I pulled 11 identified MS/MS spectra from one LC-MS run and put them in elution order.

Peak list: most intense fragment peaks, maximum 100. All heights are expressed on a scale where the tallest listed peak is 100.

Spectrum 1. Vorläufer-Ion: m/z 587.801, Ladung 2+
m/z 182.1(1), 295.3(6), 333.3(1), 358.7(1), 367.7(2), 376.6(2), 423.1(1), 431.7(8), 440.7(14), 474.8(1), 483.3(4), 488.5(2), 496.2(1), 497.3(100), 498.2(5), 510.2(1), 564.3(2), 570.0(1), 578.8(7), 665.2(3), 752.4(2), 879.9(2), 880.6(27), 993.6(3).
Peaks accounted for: 182.1: y1+; 295.3: y2+; 564.3: b4+; 578.8: precursor-H2O++; 665.2: b5+; 752.4: b6+; 880.6: b7+; 993.6: b8+
Call: [TMT6plex]-GGGYTSQIY
Chance of being right: 99%
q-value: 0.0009; From protein: 40S ribosomal protein S16-1 (PAPYR_5594, A0ABQ8UHB8); Protein positions: 72-80; Protein's organism: Paratrimastix pyriformis; Neutral mass: 1173.587 Da

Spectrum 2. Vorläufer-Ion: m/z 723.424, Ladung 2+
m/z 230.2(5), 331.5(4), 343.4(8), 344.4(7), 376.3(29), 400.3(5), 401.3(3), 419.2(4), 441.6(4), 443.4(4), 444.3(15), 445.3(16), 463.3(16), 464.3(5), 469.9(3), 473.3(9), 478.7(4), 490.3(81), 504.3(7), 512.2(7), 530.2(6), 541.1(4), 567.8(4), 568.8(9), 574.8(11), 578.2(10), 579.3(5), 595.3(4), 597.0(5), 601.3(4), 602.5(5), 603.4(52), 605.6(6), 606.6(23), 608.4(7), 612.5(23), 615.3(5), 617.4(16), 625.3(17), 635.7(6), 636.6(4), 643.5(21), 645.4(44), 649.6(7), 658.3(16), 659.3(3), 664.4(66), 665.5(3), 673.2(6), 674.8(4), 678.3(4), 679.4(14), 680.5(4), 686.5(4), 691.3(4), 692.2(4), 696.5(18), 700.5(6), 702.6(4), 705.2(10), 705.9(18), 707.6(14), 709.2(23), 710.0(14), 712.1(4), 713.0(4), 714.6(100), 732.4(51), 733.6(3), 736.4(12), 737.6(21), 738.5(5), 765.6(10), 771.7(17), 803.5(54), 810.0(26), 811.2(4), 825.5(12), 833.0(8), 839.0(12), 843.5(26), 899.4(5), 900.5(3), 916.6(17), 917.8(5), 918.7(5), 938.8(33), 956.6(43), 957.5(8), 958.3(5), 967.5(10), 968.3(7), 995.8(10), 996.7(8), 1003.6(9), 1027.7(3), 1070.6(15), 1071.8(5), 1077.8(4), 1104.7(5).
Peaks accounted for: 376.3: y1+; 443.4: b4+; 473.3: y2-NH3+; 490.3: y2+; 512.2: b5-H2O+; 530.2: b5+; 603.4: y3+; 617.4: y9++; 625.3: b6-H2O+; 643.5: b6+; 686.5: a7+; 696.5: b7-H2O+; 714.6: precursor-H2O++; 732.4: y4+; 803.5: y5+; 825.5: b8-H2O+; 843.5: b8+; 916.6: y6+; 956.6: b9+; 957.5: b9+ M+1; 1003.6: y7+; 1070.6: b10+; 1071.8: b10+ M+1; 1104.7: y8+
Call: VIETSLAELNK[TMT6plex]
Chance of being right: 99%
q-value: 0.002; From protein: Small ribosomal subunit protein eS1 (PAPYR_7899, A0ABQ9YMN6); Protein positions: 66-76; Protein's organism: Paratrimastix pyriformis; Neutral mass: 1444.833 Da

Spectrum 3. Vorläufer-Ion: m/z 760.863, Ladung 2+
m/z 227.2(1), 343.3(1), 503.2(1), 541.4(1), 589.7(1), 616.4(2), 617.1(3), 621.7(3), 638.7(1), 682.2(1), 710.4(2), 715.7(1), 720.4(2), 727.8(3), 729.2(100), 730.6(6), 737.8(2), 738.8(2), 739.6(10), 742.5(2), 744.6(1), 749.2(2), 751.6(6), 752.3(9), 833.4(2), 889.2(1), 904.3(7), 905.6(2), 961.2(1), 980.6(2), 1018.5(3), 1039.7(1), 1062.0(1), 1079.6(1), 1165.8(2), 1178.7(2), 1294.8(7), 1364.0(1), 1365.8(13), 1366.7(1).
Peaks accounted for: 752.3: precursor-H2O++; 905.6: y9+; 1165.8: b9+; 1178.7: y11+; 1294.8: b10+; 1365.8: b11+; 1366.7: b11+ M+1
Call: [TMT6plex]-IC[Carbamidomethyl]IGC[Carbamidomethyl]AGGFEAH
Chance of being right: 99%
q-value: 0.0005; From protein: Aminoacyl-histidine dipeptidase (PAPYR_4967, A0ABQ8UIW2); Protein positions: 184-195; Protein's organism: Paratrimastix pyriformis; Neutral mass: 1519.711 Da

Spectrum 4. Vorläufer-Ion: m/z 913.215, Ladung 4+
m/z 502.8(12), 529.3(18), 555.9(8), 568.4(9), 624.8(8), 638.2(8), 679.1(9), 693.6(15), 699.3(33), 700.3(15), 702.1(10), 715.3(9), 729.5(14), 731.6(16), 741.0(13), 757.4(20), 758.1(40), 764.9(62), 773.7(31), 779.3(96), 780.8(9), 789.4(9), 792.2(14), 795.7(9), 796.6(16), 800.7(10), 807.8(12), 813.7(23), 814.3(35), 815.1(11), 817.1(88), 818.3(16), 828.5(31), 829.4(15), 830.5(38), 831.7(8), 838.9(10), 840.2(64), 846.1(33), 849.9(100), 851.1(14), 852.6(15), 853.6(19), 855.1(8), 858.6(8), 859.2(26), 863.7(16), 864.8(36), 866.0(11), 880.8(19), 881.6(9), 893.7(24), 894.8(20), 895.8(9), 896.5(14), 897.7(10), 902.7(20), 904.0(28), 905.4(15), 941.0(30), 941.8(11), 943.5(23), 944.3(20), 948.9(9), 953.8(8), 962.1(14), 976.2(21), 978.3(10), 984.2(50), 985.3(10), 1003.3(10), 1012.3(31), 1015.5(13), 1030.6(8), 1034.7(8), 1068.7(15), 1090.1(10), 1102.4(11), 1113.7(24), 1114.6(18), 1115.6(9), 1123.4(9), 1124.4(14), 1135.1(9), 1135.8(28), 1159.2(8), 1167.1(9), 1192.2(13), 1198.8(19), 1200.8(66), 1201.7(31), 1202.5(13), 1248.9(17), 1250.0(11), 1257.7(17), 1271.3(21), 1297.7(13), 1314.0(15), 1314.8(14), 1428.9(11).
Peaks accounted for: 693.6: b10++; 699.3: y6+; 700.3: y6+ M+1; 779.3: b18+++; 814.3: b12++; 817.1: b19+++; 828.5: y7+; 829.4: y7+ M+1; 846.1: b20+++; 849.9: b13++; 863.7: y15++; 941.0: b23+++; 943.5: y8+; 962.1: b15++; 976.2: y17++; 984.2: b24+++; 1030.6: b16++; 1113.7: y10+; 1114.6: y10+ M+1; 1135.8: b8+; 1159.2: b18-H2O++; 1200.8: y11+ or y21++; 1314.0: y23++ or y12+; 1428.9: y13+
Call: [TMT6plex]-DSINYTVLLHQIAPQHC[Carbamidomethyl]DLSGLDEPNLEAR with an M+2 precursor
Chance of being right: 90%
Alternatives: [TMT6plex]-DSINYTVLLHQIAPQHC[Carbamidomethyl]DLSGLDEPN[Deamidated]LEAR with an M+1 precursor 5%
From protein: Actin binding protein (PAPYR_5280, A0ABQ8UHQ0); Protein positions: 205-234; Protein's organism: Paratrimastix pyriformis; Neutral mass: 3648.831 Da (M+2 peak)

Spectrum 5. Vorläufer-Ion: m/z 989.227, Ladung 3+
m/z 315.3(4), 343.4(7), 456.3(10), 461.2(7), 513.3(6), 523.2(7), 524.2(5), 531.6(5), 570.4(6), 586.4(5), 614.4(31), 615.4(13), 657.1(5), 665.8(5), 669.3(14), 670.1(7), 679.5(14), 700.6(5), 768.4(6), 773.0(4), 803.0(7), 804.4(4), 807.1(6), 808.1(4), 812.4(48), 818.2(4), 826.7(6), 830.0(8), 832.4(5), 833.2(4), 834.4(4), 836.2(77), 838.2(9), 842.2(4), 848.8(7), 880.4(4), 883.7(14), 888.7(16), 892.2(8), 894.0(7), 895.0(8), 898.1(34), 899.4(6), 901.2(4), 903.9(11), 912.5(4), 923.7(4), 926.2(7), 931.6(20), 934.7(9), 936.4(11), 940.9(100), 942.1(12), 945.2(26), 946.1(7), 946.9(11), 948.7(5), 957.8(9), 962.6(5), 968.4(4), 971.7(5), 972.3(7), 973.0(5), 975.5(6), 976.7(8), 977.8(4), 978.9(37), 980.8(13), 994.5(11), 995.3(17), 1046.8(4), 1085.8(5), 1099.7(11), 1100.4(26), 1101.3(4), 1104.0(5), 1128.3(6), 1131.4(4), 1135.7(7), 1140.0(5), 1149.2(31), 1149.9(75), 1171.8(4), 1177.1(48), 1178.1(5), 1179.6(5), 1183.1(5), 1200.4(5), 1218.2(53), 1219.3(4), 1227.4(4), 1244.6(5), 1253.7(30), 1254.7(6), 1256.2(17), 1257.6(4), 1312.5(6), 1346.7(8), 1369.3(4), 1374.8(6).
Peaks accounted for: 315.3: a1+; 343.4: b1+; 456.3: b2+; 461.2: y3+; 513.3: b3+; 614.4: b4+; 615.4: b4+ M+1; 669.3: y5+; 670.1: y5+ M+1; 679.5: b11++; 768.4: y6+; 812.4: b21+++; 836.2: b22+++; 838.2: b14++; 898.1: b23+++; 936.4: b16-H2O++ or b16-NH3++; 940.9: b24+++; 945.2: b16++; 946.9: y16++; 976.7: b8+; 977.8: b8+ M+1; 978.9: y8+; 994.5: b17++; 1099.7: b19++; 1128.3: y20++; 1149.2: b20++; 1177.1: y21++; 1218.2: b21++; 1227.4: y22++; 1312.5: y24++
Call: [TMT6plex]-LLGTPPPAPQRPGYLTVPLVHAWQQ
Chance of being right: 99%
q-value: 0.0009; Neutral mass: 2964.659 Da

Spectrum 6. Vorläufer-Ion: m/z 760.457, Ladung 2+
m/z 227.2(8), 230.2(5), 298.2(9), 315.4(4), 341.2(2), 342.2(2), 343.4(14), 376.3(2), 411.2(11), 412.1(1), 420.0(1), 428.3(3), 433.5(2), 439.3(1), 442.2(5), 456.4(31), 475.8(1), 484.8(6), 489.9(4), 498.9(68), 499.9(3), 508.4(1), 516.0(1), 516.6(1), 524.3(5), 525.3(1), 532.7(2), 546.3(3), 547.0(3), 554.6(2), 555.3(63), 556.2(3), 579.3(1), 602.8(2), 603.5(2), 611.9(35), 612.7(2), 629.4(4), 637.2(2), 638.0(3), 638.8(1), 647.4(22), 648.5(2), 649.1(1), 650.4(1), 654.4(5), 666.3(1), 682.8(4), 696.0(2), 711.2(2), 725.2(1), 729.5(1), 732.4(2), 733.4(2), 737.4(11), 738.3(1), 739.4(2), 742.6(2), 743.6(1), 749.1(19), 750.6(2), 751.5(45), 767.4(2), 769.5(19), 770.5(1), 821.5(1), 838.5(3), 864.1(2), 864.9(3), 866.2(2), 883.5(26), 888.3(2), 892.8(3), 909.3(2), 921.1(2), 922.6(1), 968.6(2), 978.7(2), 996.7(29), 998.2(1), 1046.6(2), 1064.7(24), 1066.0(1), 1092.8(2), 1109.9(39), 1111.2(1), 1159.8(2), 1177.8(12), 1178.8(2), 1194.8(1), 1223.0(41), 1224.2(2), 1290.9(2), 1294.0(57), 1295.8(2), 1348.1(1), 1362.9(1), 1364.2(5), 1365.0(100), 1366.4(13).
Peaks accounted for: 227.2: y2+; 298.2: y3+; 315.4: a1+; 343.4: b1+; 411.2: y4+; 412.1: y4+ M+1; 428.3: a2+; 456.4: b2+; 524.3: y5+; 525.3: y5+ M+1; 654.4: b4+; 733.4: y7-H2O+; 769.5: b5+; 770.5: b5+ M+1; 883.5: b6+; 996.7: b7+; 1064.7: y10+; 1109.9: b8+; 1177.8: y11+; 1178.8: y11+ M+1; 1223.0: b9+; 1294.0: b10+; 1365.0: b11+
Call: [TMT6plex]-ILPTDNLLLAAH
Chance of being right: 99%
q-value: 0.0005; From protein: Periodic tryptophan protein 1 (PAPYR_5150, A0ABQ8UIM8); Protein positions: 114-125; Protein's organism: Paratrimastix pyriformis; Neutral mass: 1518.899 Da

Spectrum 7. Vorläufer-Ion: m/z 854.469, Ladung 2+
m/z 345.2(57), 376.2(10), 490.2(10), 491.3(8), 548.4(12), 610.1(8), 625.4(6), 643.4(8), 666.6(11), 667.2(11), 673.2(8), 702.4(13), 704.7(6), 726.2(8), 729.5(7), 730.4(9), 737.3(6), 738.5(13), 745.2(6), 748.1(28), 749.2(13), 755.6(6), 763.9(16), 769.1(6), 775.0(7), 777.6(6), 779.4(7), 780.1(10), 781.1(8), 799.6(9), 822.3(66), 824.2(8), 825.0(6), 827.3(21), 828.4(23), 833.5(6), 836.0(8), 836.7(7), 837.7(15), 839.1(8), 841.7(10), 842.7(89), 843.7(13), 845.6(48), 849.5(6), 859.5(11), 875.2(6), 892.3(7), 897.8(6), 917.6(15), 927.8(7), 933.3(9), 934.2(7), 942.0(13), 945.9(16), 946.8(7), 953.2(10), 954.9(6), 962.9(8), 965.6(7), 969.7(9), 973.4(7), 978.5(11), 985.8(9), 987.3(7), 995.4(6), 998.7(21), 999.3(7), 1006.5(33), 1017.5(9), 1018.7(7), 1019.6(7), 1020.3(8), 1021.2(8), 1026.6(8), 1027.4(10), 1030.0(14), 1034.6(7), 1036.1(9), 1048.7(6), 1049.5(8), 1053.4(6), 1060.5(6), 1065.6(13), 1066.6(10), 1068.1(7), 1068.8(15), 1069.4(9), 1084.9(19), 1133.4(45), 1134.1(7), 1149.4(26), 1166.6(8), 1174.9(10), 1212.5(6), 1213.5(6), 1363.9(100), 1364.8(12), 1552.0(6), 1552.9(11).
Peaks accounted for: 345.2: b1+; 625.4: b4-H2O+; 643.4: b4+; 702.4: y6+ or a5+; 730.4: b5+; 845.6: precursor-H2O++; 849.5: y7+; 859.5: b6+; 978.5: y8+; 1006.5: b7+; 1065.6: y9+; 1066.6: y9+ M+1; 1363.9: y12+; 1364.8: y12+ M+1
Call: [TMT6plex]-N[Deamidated]GQLSEFPAVIFR
Chance of being right: 95%
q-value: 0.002; From protein: 1-phosphatidylinositol-3-phosphate 5-kinase (PAPYR_8462, A0ABQ8UHQ3); Protein positions: 2397-2409; Protein's organism: Paratrimastix pyriformis; Neutral mass: 1706.923 Da

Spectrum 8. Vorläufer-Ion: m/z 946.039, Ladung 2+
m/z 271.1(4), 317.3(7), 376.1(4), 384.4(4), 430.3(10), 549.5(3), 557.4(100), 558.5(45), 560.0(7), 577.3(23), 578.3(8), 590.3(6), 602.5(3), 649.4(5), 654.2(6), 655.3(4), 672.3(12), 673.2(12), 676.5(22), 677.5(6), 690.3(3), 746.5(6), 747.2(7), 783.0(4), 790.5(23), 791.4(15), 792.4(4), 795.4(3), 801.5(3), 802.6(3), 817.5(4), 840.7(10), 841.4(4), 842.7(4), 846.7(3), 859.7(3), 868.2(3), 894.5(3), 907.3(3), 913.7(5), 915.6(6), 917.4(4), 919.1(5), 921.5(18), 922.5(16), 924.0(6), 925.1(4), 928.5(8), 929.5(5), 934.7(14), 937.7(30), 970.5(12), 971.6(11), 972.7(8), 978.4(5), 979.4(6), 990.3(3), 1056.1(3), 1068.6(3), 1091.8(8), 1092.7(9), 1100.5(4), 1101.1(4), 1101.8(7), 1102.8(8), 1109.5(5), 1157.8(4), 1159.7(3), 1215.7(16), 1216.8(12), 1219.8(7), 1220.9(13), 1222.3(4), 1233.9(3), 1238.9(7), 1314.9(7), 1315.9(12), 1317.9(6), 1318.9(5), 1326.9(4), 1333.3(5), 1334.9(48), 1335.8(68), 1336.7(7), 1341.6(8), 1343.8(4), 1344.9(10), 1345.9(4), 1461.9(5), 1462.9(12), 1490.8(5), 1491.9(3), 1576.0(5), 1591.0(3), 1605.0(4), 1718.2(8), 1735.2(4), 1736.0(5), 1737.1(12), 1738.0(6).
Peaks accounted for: 271.1: y2-NH3+; 317.3: b1+; 430.3: b2+; 549.5: a3+; 557.4: y5+; 558.5: y5+ M+1; 577.3: b3+; 578.3: b3+ M+1; 672.3: y6+; 676.5: b4+; 677.5: b4+ M+1; 790.5: b5+; 791.4: b5+ M+1; 921.5: b6+; 970.5: y9+; 1091.8: b8+; 1215.7: y11+; 1216.8: y11+ M+1; 1219.8: b9+; 1334.9: b10+; 1461.9: y13+; 1490.8: b12+; 1491.9: b12+ M+1
Call: [TMT6plex]-SLFVNMGLQN[Deamidated]GVLLR
Chance of being right: 99%
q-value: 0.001; From protein: Pre-mRNA-splicing factor RSE1 (PAPYR_6125, A0ABQ8UH97); Protein positions: 696-710; Protein's organism: Paratrimastix pyriformis; Neutral mass: 1890.063 Da

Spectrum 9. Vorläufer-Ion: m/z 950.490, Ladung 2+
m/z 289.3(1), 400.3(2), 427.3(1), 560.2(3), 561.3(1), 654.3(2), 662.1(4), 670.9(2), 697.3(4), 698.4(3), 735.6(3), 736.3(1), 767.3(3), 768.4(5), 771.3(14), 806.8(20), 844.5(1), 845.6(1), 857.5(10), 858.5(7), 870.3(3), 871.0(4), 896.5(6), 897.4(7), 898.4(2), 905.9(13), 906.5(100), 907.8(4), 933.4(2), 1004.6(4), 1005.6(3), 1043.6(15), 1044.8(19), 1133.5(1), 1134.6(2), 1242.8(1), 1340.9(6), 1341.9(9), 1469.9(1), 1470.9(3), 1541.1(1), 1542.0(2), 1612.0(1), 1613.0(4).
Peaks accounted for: 560.2: y6+; 561.3: y6+ M+1; 767.3: b5+; 857.5: y9+; 896.5: b6+; 1004.6: y10+; 1005.6: y10+ M+1; 1043.6: b7+; 1340.9: b10+; 1469.9: b11+; 1612.0: b13+
Call: [TMT6plex]-GFGYIEFPTVEAAQAA
Chance of being right: 90%
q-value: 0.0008; From protein: Nucleolin S homeolog (PAPYR_8034, A0ABQ8UBH7); Protein positions: 399-414; Protein's organism: Paratrimastix pyriformis; Neutral mass: 1898.965 Da

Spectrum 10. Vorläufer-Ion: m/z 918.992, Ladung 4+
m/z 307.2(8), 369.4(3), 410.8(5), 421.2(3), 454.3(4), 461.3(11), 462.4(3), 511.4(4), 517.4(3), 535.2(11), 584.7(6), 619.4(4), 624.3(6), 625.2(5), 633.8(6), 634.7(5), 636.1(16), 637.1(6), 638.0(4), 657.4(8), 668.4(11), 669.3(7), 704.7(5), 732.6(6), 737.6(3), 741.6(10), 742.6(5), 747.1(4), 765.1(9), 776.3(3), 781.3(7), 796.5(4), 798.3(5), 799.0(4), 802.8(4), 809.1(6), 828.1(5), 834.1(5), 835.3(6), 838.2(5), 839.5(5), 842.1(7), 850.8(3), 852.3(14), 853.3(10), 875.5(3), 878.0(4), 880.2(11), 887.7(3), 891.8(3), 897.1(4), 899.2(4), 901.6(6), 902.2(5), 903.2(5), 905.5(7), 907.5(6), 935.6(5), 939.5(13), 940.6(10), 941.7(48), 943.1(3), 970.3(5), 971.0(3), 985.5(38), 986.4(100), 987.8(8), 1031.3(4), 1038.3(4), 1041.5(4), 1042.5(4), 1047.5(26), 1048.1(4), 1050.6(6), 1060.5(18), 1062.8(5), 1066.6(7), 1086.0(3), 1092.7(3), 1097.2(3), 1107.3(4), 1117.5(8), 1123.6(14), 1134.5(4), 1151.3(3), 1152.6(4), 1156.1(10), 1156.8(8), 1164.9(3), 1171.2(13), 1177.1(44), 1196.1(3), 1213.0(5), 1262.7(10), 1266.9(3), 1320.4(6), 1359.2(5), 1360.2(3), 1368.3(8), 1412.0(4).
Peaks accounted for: 421.2: y3+; 511.4: b3+; 535.2: y5+; 624.3: b4+; 636.1: y6+; 637.1: y6+ M+1; 737.6: b5+; 741.6: b12++; 765.1: y7+; 852.3: y8+; 939.5: b7+; 940.6: b7+ M+1; 985.5: b14++; 1151.3: y11+; 1156.1: b18++
Call: [TMT6plex]-APILITTPMVQSMK[TMT6plex]PGSVIVDLASETGGNC[Carbamidomethyl]Q
Chance of being right: 99%
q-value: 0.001; From protein: NAD(P) transhydrogenase, mitochondrial (PAPYR_8461, B0F474); Protein positions: 804-834; Protein's organism: Paratrimastix pyriformis; Neutral mass: 3671.939 Da

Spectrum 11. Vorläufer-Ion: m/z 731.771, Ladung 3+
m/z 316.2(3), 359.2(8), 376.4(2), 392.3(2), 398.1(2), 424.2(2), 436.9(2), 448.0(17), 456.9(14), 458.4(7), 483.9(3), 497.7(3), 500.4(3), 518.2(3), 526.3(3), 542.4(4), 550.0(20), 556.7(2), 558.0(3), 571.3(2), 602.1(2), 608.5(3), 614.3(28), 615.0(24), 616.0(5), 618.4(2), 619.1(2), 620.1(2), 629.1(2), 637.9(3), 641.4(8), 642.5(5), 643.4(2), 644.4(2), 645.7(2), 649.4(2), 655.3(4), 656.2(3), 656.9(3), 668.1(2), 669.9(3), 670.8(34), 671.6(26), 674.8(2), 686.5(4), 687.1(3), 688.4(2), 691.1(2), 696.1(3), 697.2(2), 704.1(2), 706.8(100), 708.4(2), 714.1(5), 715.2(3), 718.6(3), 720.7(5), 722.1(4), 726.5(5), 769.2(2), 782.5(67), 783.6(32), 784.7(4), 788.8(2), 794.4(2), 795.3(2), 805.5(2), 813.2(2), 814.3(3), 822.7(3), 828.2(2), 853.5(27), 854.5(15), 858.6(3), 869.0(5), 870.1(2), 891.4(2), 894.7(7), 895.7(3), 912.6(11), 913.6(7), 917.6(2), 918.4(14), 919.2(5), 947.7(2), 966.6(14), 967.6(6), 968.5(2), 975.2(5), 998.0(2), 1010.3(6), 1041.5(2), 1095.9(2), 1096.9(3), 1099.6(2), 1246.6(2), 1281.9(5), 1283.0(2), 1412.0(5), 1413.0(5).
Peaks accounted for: 359.2: y3+; 456.9: b8++; 458.4: y4+; 483.9: y9++; 542.4: b4+; 550.0: b9++; 614.3: b10++; 641.4: y11++; 670.8: b11++; 691.1: y12++; 706.8: b12++; 726.5: b6+; 782.5: y7+; 783.6: y7+ M+1; 853.5: y8+; 854.5: y8+ M+1; 912.6: b8+; 913.6: b8+ M+1; 918.4: b16++; 966.6: y9+; 967.6: y9+ M+1; 1281.9: y11+; 1283.0: y11+ M+1
Call: [TMT6plex]-ALGALASVWELAPQVVLAR
Chance of being right: 99%
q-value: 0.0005; From protein: Uncharacterized protein (PAPYR_3381, A0ABQ8UQP6); Protein positions: 134-152; Protein's organism: Paratrimastix pyriformis; Neutral mass: 2192.291 Da

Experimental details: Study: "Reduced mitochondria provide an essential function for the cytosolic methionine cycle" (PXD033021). Taxonomy: Paratrimastix pyriformis. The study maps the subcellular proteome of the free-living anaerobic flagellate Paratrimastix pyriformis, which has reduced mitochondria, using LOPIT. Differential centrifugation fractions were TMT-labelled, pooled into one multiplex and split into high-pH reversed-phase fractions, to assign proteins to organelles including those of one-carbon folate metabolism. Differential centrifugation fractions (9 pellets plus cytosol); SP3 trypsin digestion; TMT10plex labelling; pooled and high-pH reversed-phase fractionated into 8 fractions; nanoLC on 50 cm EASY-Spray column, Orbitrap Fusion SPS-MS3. Sample details: material: cells; tmt channels: differential centrifugation subcellular fractions (LOPIT). Proteins were cut into peptides with trypsin. Instrument: Orbitrap Fusion (fragmentation by CID). Fragment tolerance: 0.5 m/z.